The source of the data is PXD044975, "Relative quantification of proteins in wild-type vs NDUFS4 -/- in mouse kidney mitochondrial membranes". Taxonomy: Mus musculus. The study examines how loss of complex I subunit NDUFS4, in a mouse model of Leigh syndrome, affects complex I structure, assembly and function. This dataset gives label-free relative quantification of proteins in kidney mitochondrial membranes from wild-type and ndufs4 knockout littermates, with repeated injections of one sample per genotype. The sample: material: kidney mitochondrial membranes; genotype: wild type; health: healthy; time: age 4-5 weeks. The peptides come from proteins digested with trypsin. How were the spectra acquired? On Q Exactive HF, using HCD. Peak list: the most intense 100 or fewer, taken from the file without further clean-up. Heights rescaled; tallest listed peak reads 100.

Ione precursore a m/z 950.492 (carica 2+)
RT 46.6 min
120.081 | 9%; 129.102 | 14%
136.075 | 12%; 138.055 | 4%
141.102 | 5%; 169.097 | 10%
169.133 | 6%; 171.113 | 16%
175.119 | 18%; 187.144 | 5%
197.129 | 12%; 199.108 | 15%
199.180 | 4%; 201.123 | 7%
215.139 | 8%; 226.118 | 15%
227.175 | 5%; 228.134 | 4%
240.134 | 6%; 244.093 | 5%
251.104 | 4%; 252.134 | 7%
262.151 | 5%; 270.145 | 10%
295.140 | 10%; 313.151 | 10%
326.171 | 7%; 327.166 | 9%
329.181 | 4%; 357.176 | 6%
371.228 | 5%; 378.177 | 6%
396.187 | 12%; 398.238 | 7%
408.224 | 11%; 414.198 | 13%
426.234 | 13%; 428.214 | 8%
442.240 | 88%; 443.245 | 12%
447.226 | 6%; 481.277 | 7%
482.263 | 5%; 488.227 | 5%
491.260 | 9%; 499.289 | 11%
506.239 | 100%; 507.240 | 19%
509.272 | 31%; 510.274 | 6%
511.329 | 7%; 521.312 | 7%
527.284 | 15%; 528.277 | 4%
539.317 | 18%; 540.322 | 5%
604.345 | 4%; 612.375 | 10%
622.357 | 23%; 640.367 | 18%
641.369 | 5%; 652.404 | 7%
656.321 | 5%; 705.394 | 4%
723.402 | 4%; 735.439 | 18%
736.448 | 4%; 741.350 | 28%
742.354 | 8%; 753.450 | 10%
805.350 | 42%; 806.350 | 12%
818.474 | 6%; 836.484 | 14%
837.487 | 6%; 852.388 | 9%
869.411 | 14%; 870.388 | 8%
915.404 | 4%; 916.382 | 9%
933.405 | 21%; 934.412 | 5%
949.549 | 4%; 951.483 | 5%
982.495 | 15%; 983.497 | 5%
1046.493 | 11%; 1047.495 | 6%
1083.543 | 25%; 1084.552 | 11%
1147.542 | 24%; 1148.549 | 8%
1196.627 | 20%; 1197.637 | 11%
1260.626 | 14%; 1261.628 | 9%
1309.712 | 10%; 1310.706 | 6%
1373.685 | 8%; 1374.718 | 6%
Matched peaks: internal PA-28 141.102 | internal PA 169.097 | a2 171.113 | y1 175.119 | internal LT-28 187.144 | internal LT-18 197.129 | b2 199.108 | internal LL-28 199.180 | internal SL 201.123 | internal LT 215.139 | internal QP 226.118 | internal LL 227.175 | b3-18 252.134 | y2 262.151 | b3 270.145 | internal QPS-18 295.140 | internal QPS 313.151 | b4 327.166 | internal AGSL 329.181 | internal GSLL 371.228 | b5-18 396.187 | b5 414.198 | internal IQPS 426.234 | y4-64 442.240 | y4-64 iso1 443.245 | y4-18 488.227 | a6 499.289 | y4 506.239 | y4 iso1 507.240 | b6-18 509.272 | b6-18 iso1 510.274 | b6 527.284 | internal PAGSLL 539.317 | internal PAGSLL iso1 540.322 | a7 612.375 | b7-18 622.357 | b7 640.367 | b7 iso1 641.369 | b8-18 735.439 | b8-18 iso1 736.448 | y7-64 741.350 | y7-64 iso1 742.354 | b8 753.450 | y7 805.350 | y7 iso1 806.350 | b9-18 836.484 | b9-18 iso1 837.487 | y8-64 869.411 | y8-18 915.404 | y8-17 916.382 | y8 933.405 | y8 iso1 934.412 | y9-64 982.495 | y9-64 iso1 983.497 | y9 1046.493 | y9 iso1 1047.495 | y10-64 1083.543 | y10-64 iso1 1084.552 | y10 1147.542 | y10 iso1 1148.549 | y11-64 1196.627 | y11-64 iso1 1197.637 | y11 1260.626 | y11 iso1 1261.628 | y12-64 1309.712 | y12-64 iso1 1310.706
Putative peptide: TPAGSLLLTIQPSDPM[+15.9949]SR [99%]
Matched intensity: 81%
Bonds covered: 13 of 17
Source protein: Cadherin-16 (Cdh16, O88338)
Measured neutral mass: 1898.969 Da
Specificity: one end was not made by the enzyme